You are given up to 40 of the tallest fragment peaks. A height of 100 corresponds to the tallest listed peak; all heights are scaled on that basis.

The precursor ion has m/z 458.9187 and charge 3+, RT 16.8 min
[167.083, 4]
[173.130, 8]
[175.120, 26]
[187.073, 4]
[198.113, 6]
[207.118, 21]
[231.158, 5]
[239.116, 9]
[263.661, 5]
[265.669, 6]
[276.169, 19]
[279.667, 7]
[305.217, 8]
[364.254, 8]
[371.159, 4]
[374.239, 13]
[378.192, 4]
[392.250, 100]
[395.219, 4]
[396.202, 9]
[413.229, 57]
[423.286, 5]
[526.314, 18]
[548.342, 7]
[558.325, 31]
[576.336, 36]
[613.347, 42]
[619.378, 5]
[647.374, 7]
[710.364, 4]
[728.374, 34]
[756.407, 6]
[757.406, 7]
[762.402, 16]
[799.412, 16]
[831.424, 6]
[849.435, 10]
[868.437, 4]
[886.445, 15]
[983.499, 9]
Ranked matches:
1. (tmtpro)-SPSADSIHTR - 99%
Mods: a TMTpro tag on the N-terminus; Calculated monoisotopic mass: 1373.7224 Da; Precursor mass error: +8.6 ppm; Protein: Phosphatidylinositide phosphatase SAC2 (Inpp5f, Q8CDA1); Protein's organism: Mus musculus; Neutral mass: 1373.734 Da
Ions assigned:
- 392.250: b1
- 413.229: y3
- 613.347: y5
- 576.336: b3
- 728.374: y6
- 558.325: b3-H2O
- 175.120: y1
- 207.118: y3++
- 276.169: y2
- 526.314: y4
- 762.402: b5
- 799.412: y7
- 886.445: y8
- 849.435: b6
- 983.499: y9
- 396.202: y3-NH3
- 239.116: int. HT
- 305.217: intact tag
- 364.254: a1
- 647.374: b4
- 548.342: a3
- 198.113: y3-H2O++
- 831.424: b6-H2O
- 263.661: y4++
- 619.378: a4
- 710.364: y6-H2O
- 868.437: y8-H2O
- 187.073: int. AD
- 395.219: y3-H2O
- 371.159: int. PSAD

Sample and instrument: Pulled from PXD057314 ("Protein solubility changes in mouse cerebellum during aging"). Sample from Mus musculus. Tissue fractions separated on short gels, in-gel trypsin digestion, TMT 18-plex labelling, pooling, basic pH RP offline fractionation, then nano C18 RP LC-MS/MS (90 min) on Orbitrap Exploris 480 in data-dependent HCD mode. Sample details: run type: fraction series; material: cerebellum; fraction: 42. The proteins were cleaved with trypsin. The fragmentation method was HCD, and the measurements were made on Orbitrap Exploris 480.